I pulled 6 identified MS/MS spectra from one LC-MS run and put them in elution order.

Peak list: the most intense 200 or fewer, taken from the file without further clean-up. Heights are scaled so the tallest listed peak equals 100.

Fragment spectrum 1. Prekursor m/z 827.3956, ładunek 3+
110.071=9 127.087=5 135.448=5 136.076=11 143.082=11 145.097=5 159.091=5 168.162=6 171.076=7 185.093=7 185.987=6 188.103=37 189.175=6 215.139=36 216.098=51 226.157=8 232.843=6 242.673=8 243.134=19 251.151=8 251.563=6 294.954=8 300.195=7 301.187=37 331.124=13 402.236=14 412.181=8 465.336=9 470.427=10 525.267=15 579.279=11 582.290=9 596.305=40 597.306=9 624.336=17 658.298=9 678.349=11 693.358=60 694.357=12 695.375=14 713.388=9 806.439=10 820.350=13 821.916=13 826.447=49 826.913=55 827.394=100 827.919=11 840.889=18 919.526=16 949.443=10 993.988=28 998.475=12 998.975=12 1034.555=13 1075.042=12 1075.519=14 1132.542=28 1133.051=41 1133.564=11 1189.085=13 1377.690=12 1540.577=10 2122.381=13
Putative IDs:
- NTDYTELHQQNTDLIYQTGPK isolated at M+1 (confidence 90%)
Share of listed intensity explained: 43%
Order taken from the database: N1-T2, Y4-L7, H8-Q9, Q10-T12, Y16-Q17, G19-K21
Ion assignments:
m/z 110.071: H immonium
m/z 136.076: Y immonium
m/z 188.103: a2
m/z 215.139: internal EL-CO
m/z 216.098: b2
m/z 226.157: y2-H2O
m/z 243.134: internal EL
m/z 251.151: internal LH
m/z 301.187: y3
m/z 331.124: b3
m/z 402.236: y4
m/z 693.358: y6
m/z 694.357: y6 isotope
m/z 806.439: y7
m/z 820.350: b7-NH3
m/z 821.916: y14++
m/z 919.526: y8
m/z 1034.555: y9
m/z 1075.042: y18++
m/z 1132.542: y19++
m/z 1133.051: y19++ isotope
m/z 1377.690: y12

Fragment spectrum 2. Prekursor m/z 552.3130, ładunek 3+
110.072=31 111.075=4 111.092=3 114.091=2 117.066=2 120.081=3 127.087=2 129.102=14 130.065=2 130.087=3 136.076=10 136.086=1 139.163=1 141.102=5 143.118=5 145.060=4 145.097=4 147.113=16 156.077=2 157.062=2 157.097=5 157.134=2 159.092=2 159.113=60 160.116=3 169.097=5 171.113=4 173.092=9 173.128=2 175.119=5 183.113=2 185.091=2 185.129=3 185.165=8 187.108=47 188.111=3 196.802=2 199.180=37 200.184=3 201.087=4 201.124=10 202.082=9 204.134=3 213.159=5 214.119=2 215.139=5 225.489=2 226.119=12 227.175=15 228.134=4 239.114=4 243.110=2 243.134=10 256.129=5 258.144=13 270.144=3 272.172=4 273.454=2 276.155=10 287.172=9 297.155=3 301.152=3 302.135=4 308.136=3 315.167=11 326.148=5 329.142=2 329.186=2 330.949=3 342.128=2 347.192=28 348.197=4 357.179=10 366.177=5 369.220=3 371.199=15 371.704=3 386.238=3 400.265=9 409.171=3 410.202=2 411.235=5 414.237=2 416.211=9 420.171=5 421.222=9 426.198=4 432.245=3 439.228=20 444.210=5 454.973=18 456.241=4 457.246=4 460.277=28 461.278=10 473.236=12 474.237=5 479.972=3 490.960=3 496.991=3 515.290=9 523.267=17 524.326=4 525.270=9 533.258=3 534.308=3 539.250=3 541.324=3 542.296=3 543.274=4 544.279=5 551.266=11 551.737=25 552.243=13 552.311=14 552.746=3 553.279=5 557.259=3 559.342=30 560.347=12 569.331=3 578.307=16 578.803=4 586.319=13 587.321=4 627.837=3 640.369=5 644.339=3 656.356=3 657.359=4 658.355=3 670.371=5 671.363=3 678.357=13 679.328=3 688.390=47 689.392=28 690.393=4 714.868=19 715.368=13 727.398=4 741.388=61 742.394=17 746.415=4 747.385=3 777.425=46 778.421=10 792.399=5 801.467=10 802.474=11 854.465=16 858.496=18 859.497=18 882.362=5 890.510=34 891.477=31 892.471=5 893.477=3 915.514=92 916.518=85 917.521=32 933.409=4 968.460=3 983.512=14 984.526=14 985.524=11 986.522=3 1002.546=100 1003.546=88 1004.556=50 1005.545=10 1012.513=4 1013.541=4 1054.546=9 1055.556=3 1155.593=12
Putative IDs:
- [Acetyl]-LELRVSGGLEVLAEK (confidence 90%)
Mass error: -7.8 ppm
Share of listed intensity explained: 43%
Order taken from the database: L1-V5
Ion assignments:
m/z 129.102: y1-H2O
m/z 130.087: y1-NH3
m/z 147.113: y1
m/z 202.082: internal SGG
m/z 228.134: internal GGL
m/z 258.144: y2-H2O
m/z 276.155: y2
m/z 301.152: internal VSGG
m/z 315.167: internal SGGL
m/z 329.186: y3-H2O
m/z 347.192: y3
m/z 348.197: y3 isotope
m/z 357.179: internal GGLE
m/z 460.277: y4
m/z 461.278: y4 isotope
m/z 559.342: y5
m/z 560.347: y5 isotope
m/z 670.371: y6-H2O
m/z 671.363: y6-NH3
m/z 688.390: y6
m/z 689.392: y6 isotope
m/z 690.393: y6 2nd isotope
m/z 801.467: y7
m/z 854.465: b8
m/z 858.496: y8
m/z 859.497: y8 isotope
m/z 915.514: y9
m/z 916.518: y9 isotope
m/z 917.521: y9 2nd isotope
m/z 984.526: y10-H2O
m/z 985.524: y10-H2O isotope
m/z 986.522: y10-H2O 2nd isotope
m/z 1002.546: y10
m/z 1003.546: y10 isotope
m/z 1004.556: y10 2nd isotope

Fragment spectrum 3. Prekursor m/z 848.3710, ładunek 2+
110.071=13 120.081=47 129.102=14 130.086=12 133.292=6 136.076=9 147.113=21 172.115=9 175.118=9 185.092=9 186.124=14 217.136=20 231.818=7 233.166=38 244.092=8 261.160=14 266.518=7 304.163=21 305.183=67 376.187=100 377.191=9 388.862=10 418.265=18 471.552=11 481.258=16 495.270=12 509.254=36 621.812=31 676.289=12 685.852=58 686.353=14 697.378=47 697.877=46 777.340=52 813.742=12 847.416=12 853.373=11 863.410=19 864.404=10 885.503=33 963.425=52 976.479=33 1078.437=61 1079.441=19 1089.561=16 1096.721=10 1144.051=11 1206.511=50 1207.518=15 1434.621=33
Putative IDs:
- IFDLQDWTQEDER isolated at M+1 (confidence 90%)
Share of listed intensity explained: 45%
Order taken from the database: I1-F2, Q9-D11
Ion assignments:
m/z 120.081: F immonium
m/z 175.118: y1
m/z 233.166: a2
m/z 244.092: internal QD
m/z 261.160: b2
m/z 304.163: y2
m/z 376.187: b3
m/z 377.191: b3 isotope
m/z 676.289: y5
m/z 777.340: y6
m/z 963.425: y7
m/z 1078.437: y8
m/z 1079.441: y8 isotope
m/z 1206.511: y9
m/z 1207.518: y9 isotope
m/z 1434.621: y11

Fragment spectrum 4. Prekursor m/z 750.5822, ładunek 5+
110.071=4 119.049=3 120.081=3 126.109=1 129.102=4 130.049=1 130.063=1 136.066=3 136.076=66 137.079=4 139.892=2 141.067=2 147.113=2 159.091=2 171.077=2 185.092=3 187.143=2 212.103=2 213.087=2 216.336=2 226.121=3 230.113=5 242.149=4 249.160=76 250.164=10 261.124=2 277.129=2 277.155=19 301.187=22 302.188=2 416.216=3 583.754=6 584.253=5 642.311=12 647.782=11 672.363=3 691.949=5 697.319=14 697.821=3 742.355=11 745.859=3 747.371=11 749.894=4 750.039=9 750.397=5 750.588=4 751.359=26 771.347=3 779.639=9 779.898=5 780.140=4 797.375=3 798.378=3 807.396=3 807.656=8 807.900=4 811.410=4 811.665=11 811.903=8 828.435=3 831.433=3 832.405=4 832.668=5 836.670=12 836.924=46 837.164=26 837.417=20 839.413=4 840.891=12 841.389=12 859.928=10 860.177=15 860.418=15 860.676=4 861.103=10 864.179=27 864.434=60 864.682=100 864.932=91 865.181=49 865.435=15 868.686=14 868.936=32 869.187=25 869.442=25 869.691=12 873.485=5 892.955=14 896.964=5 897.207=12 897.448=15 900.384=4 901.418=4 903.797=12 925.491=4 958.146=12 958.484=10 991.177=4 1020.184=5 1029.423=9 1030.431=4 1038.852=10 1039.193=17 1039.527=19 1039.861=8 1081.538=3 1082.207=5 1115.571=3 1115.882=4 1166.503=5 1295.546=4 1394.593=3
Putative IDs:
- YLQTQGSVYKVSRLETTISTVVGAHEEEPEDGPK isolated at M+1 (confidence 90%)
Share of listed intensity explained: 31%
Order taken from the database: Y1-L2, Q3-T4, G6-T17, T20-V21, G23-A24, P29-E30, G32-P33
Ion assignments:
m/z 110.071: H immonium
m/z 129.102: y1-H2O
m/z 136.076: Y immonium
m/z 137.079: Y immonium isotope
m/z 147.113: y1
m/z 249.160: a2
m/z 250.164: a2 isotope
m/z 277.155: b2
m/z 301.187: y3
m/z 302.188: y3 isotope
m/z 416.216: y4
m/z 583.754: y10++
m/z 584.253: y10++ isotope
m/z 642.311: y6
m/z 647.782: y12++
m/z 697.319: y13++
m/z 697.821: y13++ isotope
m/z 771.347: y7
m/z 797.375: y15++
m/z 840.891: y16++
m/z 841.389: y16++ isotope
m/z 860.418: b8-NH3
m/z 897.448: y17++
m/z 900.384: y8
m/z 1029.423: y9
m/z 1030.431: y9 isotope
m/z 1038.852: y29+++
m/z 1039.193: y29+++ isotope
m/z 1039.527: y29+++ 2nd isotope
m/z 1039.861: y29+++ 3rd isotope
m/z 1081.538: y30+++
m/z 1166.503: y10

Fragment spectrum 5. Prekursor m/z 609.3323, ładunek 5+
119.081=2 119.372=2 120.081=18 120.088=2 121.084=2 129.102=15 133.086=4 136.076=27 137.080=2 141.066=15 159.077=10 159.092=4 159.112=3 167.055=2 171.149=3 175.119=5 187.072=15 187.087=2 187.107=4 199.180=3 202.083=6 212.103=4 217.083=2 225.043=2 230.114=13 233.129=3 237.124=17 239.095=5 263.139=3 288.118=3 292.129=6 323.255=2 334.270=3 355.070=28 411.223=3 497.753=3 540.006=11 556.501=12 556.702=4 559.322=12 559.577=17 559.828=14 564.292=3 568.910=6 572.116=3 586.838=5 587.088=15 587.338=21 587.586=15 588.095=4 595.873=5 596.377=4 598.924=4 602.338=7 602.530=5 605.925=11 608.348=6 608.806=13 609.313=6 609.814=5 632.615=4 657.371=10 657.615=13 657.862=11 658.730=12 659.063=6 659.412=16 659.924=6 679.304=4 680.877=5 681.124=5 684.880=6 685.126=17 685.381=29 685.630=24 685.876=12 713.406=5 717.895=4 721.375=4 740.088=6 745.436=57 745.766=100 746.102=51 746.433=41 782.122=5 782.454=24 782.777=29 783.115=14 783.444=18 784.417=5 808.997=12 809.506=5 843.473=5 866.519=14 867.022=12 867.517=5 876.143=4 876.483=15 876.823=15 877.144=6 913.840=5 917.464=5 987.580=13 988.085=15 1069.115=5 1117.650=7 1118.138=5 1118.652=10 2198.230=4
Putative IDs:
- ADTQTYQPYNKDWIKEKIYVLLRR isolated at M+1 (confidence 90%)
Share of listed intensity explained: 41%
Order taken from the database: A1-D2, T5-Q7, N10-K11, W13-I14, K15-R23
Ion assignments:
m/z 136.076: Y immonium
m/z 137.080: Y immonium isotope
m/z 159.077: a2
m/z 159.092: W immonium
m/z 175.119: y1
m/z 187.072: b2
m/z 288.118: b3
m/z 658.730: y15+++
m/z 659.063: y15+++ isotope
m/z 659.412: y10++
m/z 745.436: y17+++
m/z 745.766: y17+++ isotope
m/z 746.102: y17+++ 2nd isotope
m/z 746.433: y17+++ 3rd isotope
m/z 808.997: y12++
m/z 809.506: y12++ isotope
m/z 866.519: y13++
m/z 867.022: y13++ isotope
m/z 867.517: y13++ 2nd isotope
m/z 876.143: y20+++
m/z 876.483: y20+++ isotope
m/z 876.823: y20+++ 2nd isotope
m/z 987.580: y15++
m/z 988.085: y15++ isotope
m/z 1069.115: y16++
m/z 1117.650: y17++

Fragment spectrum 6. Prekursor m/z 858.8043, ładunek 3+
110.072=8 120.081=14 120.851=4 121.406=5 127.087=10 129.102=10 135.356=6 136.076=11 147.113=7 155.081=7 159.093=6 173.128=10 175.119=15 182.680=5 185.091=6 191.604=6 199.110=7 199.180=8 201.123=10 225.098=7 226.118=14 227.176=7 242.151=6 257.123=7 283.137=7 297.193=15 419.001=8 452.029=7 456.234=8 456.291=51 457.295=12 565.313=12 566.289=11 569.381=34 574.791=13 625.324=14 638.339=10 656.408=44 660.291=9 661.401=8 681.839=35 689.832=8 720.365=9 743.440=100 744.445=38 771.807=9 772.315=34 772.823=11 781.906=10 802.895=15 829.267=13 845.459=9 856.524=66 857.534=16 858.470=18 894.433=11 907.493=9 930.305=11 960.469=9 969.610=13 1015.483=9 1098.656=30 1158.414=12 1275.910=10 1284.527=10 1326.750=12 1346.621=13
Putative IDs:
- ILSHNPETQQVDIEILSSLPALR isolated at M+1 (confidence 90%)
Share of listed intensity explained: 58%
Order taken from the database: S3-N5, P6-Q10, P20-L22
Ion assignments:
m/z 110.072: H immonium
m/z 173.128: internal LS-CO
m/z 175.119: y1
m/z 199.180: a2
m/z 201.123: internal LS
m/z 225.098: internal SH
m/z 227.176: b2
m/z 257.123: internal QQ
m/z 456.291: y4
m/z 457.295: y4 isotope
m/z 565.313: b5
m/z 569.381: y5
m/z 574.791: b10++
m/z 656.408: y6
m/z 681.839: b12++
m/z 743.440: y7
m/z 744.445: y7 isotope
m/z 802.895: b14++
m/z 856.524: y8
m/z 857.534: y8 isotope
m/z 858.470: p+++
m/z 969.610: y9
m/z 1098.656: y10
m/z 1326.750: y12

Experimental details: Derived from Homo sapiens. Digestion was done with trypsin. Ion dissociation was performed by HCD.